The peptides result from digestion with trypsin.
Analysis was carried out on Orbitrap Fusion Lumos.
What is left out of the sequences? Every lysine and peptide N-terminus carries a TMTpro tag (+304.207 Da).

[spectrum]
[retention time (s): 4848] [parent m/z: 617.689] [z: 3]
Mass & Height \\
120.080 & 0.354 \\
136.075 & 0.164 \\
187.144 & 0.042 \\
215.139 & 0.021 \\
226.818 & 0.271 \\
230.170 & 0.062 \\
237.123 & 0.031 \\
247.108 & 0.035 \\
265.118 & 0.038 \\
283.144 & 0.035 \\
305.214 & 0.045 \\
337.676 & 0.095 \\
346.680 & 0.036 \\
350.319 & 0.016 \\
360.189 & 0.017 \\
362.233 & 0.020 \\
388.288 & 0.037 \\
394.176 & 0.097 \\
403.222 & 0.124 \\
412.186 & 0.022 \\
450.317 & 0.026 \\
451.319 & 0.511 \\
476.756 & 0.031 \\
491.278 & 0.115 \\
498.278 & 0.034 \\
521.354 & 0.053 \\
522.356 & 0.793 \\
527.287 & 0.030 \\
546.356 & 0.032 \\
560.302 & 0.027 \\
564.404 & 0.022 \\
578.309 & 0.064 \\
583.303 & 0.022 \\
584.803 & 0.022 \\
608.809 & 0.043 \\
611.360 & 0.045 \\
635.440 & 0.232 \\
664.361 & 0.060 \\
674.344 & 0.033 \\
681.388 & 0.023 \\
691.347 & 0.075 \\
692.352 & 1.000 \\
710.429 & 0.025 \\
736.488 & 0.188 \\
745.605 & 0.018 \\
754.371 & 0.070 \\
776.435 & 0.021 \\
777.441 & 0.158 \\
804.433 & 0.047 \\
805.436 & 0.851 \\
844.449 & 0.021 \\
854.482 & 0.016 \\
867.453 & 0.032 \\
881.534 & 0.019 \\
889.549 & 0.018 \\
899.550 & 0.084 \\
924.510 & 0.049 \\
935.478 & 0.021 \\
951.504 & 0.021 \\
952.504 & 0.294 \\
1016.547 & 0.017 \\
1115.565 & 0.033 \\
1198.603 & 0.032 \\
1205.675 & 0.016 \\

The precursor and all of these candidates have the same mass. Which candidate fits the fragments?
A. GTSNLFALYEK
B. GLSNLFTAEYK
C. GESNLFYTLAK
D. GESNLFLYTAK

Answer C: GESNLFYTLAK.

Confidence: very strong
Peak annotations:
120.080	F immonium
136.075	Y immonium
187.144	internal TL-CO
215.139	internal TL
237.123	internal YT-CO
247.108	internal YT-H2O
265.118	internal YT
305.214	intact tag
362.233	b1
394.176	internal FYT-H2O
412.186	internal FYT
451.319	y1
491.278	b2
522.356	y2
560.302	b3-H2O
578.309	b3
635.440	y3
664.361	a4
674.344	b4-H2O
692.352	b4
736.488	y4
777.441	a5
805.436	b5
881.534	y5-H2O
899.550	y5
924.510	a6
935.478	b6-NH3
952.504	b6
1115.565	b7
1198.603	b8-H2O